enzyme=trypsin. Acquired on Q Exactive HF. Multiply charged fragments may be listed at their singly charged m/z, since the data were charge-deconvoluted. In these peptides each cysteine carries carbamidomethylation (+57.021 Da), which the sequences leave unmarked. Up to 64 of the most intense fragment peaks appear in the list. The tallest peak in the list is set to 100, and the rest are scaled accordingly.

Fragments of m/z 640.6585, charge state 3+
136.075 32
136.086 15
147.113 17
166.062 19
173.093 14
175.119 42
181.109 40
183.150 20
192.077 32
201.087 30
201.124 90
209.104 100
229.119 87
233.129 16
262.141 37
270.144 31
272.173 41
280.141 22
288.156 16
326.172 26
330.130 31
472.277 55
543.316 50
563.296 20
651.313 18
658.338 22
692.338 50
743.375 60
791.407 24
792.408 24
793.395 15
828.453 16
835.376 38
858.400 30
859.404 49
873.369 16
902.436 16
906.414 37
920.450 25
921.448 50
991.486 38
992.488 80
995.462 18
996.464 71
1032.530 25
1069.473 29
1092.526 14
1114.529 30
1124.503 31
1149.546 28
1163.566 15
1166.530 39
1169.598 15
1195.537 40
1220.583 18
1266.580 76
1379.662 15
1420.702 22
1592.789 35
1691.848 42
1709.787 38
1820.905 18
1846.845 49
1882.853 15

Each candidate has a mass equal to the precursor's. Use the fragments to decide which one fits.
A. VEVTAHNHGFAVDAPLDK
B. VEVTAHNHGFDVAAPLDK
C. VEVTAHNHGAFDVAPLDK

The answer is A, VEVTAHNHGFAVDAPLDK.

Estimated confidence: firm, 99%
Annotation: 147.113 y1, 201.124 a2, 229.119 b2, 262.141 y2, 326.172 int PLD, 472.277 y4, 543.316 y5, 658.338 y6, 828.453 y8, 902.436 y17-NH3++, 1032.530 y10, 1092.526 b10, 1163.566 b11, 1169.598 y11, 1420.702 y13, 1592.789 y15, 1691.848 y16, 1820.905 y17